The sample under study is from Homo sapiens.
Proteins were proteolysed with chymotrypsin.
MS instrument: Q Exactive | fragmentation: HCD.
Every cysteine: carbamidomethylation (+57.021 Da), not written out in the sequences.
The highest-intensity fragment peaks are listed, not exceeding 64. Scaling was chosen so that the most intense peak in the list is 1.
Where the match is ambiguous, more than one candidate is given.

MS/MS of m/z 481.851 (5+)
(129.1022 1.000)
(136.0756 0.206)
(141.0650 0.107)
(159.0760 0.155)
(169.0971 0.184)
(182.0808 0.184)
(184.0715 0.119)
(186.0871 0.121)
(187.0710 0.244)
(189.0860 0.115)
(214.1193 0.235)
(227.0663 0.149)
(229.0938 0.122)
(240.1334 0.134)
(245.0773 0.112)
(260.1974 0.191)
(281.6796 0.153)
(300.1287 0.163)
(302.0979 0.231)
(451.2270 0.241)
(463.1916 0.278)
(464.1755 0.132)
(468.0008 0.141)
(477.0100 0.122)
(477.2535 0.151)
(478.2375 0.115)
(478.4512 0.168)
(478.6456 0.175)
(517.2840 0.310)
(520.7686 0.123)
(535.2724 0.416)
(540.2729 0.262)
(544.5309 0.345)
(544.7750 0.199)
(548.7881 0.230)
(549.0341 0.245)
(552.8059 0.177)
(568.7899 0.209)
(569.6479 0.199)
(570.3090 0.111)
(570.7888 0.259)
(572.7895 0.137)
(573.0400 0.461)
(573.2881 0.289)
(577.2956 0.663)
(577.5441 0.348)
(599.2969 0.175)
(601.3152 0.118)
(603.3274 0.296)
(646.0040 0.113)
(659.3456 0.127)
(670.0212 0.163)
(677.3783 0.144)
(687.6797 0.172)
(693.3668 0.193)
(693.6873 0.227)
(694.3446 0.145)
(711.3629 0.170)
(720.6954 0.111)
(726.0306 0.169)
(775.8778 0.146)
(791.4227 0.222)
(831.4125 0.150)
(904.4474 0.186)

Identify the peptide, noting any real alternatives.
VNNAAKKEESETANKNDSSKKL (confidence 99%)

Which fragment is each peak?
214.1193 is b2, 260.1974 is y2, 281.6796 is y5^2, 300.1287 is int(NNA), 478.4512 is precursor-17^5, 517.2840 is y9^2, 552.8059 is y10^2, 603.3274 is y11^2, 646.0040 is y17^3, 659.3456 is y12-17^2, 677.3783 is y6, 693.3668 is y19^3, 711.3629 is y13^2, 775.8778 is y14^2, 791.4227 is y7, 831.4125 is y15-18^2, 904.4474 is y16^2

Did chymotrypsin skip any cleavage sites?
No missed cleavages.